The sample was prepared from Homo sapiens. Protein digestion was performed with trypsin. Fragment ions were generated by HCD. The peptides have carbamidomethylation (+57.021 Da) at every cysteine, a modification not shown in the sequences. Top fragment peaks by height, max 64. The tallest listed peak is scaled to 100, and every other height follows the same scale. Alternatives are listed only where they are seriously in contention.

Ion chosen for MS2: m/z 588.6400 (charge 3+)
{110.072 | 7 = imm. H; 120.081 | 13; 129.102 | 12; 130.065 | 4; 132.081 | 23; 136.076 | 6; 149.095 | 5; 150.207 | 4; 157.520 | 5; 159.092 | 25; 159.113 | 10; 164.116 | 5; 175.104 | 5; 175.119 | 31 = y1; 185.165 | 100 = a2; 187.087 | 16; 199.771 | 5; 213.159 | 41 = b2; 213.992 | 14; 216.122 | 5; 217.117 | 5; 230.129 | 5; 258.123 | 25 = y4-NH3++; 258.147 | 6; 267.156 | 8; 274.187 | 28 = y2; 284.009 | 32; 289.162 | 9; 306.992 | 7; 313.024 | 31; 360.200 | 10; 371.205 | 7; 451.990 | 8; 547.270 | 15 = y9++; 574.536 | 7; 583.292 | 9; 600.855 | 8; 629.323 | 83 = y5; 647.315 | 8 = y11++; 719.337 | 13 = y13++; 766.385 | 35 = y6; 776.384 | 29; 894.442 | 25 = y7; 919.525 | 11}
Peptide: VILGSEAAQQHPEEVR selected as M+1
Posterior probability: 0.90
Other possibilities: nothing close
Chemical formula: C75H123N23O26
Calculated mass: 1761.9010 Da
Explained intensity: 54%
Bonds covered: 9 of 15
Species: Homo sapiens
Precursor neutral mass: 1762.898 Da (M+1 peak)